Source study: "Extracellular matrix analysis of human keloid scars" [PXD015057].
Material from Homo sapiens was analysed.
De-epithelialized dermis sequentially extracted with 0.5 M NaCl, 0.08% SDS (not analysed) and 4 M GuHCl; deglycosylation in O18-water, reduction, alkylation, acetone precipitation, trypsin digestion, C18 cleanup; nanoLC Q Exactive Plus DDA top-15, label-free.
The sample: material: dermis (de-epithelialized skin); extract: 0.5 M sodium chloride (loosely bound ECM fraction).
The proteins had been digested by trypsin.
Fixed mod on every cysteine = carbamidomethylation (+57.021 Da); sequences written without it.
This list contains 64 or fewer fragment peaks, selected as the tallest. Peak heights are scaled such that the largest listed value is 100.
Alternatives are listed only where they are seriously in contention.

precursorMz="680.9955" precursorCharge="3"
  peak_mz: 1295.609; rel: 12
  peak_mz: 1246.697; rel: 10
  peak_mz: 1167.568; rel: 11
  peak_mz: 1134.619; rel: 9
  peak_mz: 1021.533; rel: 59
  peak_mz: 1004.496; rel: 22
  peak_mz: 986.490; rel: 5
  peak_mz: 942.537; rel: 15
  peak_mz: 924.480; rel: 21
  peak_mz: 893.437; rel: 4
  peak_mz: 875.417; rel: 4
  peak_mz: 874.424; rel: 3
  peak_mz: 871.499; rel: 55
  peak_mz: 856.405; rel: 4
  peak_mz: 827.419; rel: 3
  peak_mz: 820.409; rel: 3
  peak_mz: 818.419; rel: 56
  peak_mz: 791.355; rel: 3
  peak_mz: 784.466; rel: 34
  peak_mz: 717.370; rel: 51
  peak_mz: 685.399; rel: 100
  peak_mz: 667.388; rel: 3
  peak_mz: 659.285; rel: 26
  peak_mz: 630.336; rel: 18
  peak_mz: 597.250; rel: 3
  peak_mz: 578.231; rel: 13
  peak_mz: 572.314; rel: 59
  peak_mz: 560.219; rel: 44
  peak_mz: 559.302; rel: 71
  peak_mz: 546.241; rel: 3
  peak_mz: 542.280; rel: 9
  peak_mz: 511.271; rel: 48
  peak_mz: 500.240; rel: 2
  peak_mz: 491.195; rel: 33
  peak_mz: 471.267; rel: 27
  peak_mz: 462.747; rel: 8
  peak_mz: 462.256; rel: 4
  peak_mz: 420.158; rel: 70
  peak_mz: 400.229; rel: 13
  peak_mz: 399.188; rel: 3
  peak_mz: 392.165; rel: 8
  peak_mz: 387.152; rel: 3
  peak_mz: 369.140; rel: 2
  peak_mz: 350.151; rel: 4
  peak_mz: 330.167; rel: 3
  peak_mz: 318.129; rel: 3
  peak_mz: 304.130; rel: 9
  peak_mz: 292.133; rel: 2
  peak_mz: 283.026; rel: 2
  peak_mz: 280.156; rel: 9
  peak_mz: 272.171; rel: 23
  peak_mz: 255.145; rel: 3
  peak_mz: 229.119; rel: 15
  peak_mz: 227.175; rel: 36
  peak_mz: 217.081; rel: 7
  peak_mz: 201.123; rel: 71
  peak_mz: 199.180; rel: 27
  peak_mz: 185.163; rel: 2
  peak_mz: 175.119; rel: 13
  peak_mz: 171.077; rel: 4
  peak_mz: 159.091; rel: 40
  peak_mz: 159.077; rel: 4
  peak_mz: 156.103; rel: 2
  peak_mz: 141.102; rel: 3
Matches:
1. DITDTSIGAYWTSAPGMVR (0.99)
Modifications: none; Calculated mass: 2039.9622 Da; Error: +1.2 ppm; From protein: Collagen alpha-1(XII) chain (COL12A1, Q99715); Residues: 915-933; Precursor neutral mass: 2039.965 Da; Residues the ladder does not order: D1-I2, D4-T5, S6-I7, G8-A9, G16-V18
What each peak is:
imm(W)	159.091
y(1)	175.119
a(2)	201.123
b(2)	229.119
y(5)++	280.156
internal TDT	318.129
b(3)	330.167
y(4)	462.256
y(5)-NH3	542.280
b(5)	546.241
y(5)	559.302
y(6)	630.336
y(7)	717.370
y(8)	818.419
y(16)++	856.405
b(9)	874.424
y(9)-H2O	986.490
y(9)	1004.496
y(10)	1167.568
y(12)	1295.609